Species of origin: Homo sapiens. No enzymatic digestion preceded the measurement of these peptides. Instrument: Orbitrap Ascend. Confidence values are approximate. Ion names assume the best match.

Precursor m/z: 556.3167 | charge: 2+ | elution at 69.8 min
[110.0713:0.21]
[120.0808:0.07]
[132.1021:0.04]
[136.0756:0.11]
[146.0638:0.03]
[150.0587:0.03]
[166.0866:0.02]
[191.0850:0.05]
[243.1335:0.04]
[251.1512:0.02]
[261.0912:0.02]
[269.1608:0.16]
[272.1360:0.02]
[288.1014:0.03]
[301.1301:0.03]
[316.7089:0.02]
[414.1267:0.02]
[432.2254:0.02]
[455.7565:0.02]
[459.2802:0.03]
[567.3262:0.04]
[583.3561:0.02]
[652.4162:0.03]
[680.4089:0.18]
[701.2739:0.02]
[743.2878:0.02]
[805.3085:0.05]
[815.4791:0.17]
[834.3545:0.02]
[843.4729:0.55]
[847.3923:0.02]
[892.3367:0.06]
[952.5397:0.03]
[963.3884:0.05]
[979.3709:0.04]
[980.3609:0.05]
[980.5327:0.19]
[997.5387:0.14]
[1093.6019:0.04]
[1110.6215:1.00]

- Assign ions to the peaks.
  132.1021 y1 +I, 269.1608 y2 +H, 432.2254 y3 +Y, 272.1360 b2 +RD, 567.3262 b5 +VPV, 680.4089 b6 +L, 843.4729 b7 +Y, 980.5327 b8 +H, 251.1512 y2-18, 652.4162 a6, 815.4791 a7, 952.5397 a8, 301.1301 int YH, 110.0713 imm(H), 136.0756 imm(Y)

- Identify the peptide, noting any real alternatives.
  RDVPVLYHI
P(correct): 0.99
Alternatives: none